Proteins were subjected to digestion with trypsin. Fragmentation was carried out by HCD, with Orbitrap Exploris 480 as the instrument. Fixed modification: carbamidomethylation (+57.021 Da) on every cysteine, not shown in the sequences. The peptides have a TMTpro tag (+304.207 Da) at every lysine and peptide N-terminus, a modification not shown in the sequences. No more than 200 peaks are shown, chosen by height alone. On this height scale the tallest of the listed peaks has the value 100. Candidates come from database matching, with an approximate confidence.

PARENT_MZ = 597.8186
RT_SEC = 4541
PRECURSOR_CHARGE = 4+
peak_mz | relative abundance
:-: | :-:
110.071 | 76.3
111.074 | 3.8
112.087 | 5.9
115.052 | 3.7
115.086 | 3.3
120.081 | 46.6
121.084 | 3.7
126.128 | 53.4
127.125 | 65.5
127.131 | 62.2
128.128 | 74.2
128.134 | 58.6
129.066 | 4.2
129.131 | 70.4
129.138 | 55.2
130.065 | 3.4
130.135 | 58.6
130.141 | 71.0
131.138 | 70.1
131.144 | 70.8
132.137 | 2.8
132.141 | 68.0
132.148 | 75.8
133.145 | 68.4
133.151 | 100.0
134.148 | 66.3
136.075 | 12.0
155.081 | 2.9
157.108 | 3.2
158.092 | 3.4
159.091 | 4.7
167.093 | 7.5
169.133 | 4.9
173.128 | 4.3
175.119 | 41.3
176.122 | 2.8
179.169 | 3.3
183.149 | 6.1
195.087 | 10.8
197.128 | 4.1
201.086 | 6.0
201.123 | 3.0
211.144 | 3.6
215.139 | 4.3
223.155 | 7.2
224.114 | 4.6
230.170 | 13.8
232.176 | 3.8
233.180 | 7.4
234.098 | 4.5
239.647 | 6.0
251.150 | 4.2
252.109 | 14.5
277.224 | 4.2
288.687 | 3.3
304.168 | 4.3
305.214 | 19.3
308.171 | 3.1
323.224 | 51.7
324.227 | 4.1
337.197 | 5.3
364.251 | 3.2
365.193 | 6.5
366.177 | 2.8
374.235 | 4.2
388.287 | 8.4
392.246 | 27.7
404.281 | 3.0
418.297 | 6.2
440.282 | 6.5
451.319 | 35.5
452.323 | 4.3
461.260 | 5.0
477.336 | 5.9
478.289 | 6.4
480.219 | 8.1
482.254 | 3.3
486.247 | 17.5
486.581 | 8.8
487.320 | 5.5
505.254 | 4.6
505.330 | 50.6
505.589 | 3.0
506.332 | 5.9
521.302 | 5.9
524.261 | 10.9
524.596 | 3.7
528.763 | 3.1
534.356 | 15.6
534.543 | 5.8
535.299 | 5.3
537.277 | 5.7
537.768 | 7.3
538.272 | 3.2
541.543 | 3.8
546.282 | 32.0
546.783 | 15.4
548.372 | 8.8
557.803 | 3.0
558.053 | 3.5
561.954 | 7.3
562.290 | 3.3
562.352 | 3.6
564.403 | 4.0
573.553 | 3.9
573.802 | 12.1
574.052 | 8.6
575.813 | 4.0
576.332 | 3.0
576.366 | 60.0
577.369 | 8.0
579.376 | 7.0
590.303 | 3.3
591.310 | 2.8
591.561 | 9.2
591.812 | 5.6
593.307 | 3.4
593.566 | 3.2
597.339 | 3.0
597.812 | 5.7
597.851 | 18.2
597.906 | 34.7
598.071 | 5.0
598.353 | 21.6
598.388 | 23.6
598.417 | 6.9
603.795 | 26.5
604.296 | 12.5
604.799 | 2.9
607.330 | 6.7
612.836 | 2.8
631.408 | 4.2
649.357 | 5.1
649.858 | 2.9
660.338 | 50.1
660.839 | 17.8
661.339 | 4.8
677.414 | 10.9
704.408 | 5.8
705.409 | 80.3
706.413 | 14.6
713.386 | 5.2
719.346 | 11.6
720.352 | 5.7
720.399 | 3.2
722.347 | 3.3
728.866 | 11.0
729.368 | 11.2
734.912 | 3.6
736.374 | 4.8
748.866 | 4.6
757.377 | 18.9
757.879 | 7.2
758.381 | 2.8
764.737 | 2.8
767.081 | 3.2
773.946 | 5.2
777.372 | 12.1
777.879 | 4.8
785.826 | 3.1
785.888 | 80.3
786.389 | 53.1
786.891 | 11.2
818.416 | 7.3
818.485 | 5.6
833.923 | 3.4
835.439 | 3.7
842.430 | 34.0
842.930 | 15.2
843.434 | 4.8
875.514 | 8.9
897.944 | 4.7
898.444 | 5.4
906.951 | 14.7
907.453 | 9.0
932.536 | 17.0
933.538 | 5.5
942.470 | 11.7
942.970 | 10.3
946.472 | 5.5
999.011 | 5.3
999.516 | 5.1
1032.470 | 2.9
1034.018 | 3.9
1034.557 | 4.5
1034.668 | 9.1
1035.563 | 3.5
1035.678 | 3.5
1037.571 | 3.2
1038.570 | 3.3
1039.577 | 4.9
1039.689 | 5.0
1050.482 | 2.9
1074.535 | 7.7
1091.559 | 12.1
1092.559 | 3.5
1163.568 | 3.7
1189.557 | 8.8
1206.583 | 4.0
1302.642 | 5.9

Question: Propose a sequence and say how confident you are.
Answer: SLAELGGHLDQQVEEFRR
Match confidence: near certain, 99%

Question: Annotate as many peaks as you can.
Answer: 110.07 H immonium | 111.07 H immonium isotope | 112.09 R-NH3 immonium | 120.08 F immonium | 121.08 F immonium isotope | 126.13 reporter ion | 127.13 reporter ion | 127.13 reporter ion | 128.13 reporter ion | 128.13 reporter ion | 129.13 reporter ion | 129.14 reporter ion | 130.14 reporter ion | 130.14 reporter ion | 131.14 reporter ion | 131.14 reporter ion | 132.14 reporter ion | 132.14 reporter ion | 132.15 reporter ion | 133.15 reporter ion | 133.15 reporter ion | 134.15 reporter ion | 157.11 y1-H2O | 158.09 y1-NH3 | 167.09 int. GH-CO | 175.12 y1 | 176.12 y1 isotope | 195.09 int. GH | 201.09 int. AE | 223.16 int. HL-CO | 239.65 y3++ | 251.15 int. HL | 252.11 int. GGH | 304.17 y4++ | 305.21 tag ion | 308.17 int. GHL | 364.25 a1 | 365.19 int. LGGH | 366.18 int. HLD | 392.25 b1 | 461.26 y3-NH3 | 477.34 a2 | 478.29 y3 | 482.25 y7++ | 486.25 y11+++ | 486.58 y11+++ isotope | 487.32 b2-H2O | 505.25 y12+++ | 505.33 b2 | 505.59 y12+++ isotope | 506.33 b2 isotope | 524.26 y13+++ | 524.60 y13+++ isotope | 535.30 b8++ | 537.28 y8-H2O++ | 537.77 y8-NH3++ | 538.27 y8-NH3++ isotope | 546.28 y8++ | 546.78 y8++ isotope | 548.37 a3 | 561.95 y14+++ | 562.29 y14+++ isotope | 576.37 b3 | 577.37 b3 isotope | 590.30 y4-NH3 | 593.57 precursor-NH3++++ | 603.80 y9++ | 604.30 y9++ isotope | 604.80 y9++ 2nd isotope | 607.33 y4 | 649.36 b10++ | 649.86 b10++ isotope | 660.34 y10++ | 660.84 y10++ isotope | 661.34 y10++ 2nd isotope | 677.41 a4 | 705.41 b4 | 706.41 b4 isotope | 713.39 b11++ | 719.35 y5-NH3 | 720.35 y5-NH3 isotope | 728.87 y11++ | 729.37 y11++ isotope | 736.37 y5 | 748.87 y12-NH3++ | 757.38 y12++ | 757.88 y12++ isotope | 758.38 y12++ 2nd isotope | 777.37 y13-NH3++ | 777.88 y13-NH3++ isotope | 785.89 y13++ | 786.39 y13++ isotope | 786.89 y13++ 2nd isotope | 818.42 y6-NH3 | 833.92 y14-NH3++ | 835.44 y6 | 842.43 y14++ | 842.93 y14++ isotope | 843.43 y14++ 2nd isotope | 875.51 b6 | 897.94 y15-H2O++ | 898.44 y15-H2O++ isotope | 906.95 y15++ | 907.45 y15++ isotope | 932.54 b7 | 933.54 b7 isotope | 942.47 y16++ | 942.97 y16++ isotope | 946.47 y7-NH3 | 999.01 y17++ | 999.52 y17++ isotope | 1074.54 y8-NH3 | 1091.56 y8 | 1092.56 y8 isotope | 1189.56 y9-NH3 | 1206.58 y9 | 1302.64 y10-NH3

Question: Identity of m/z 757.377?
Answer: The ion observed at m/z 757.377 is y12++. It represents the last 12 residues (GHLDQQVEEFRR), charge 2+.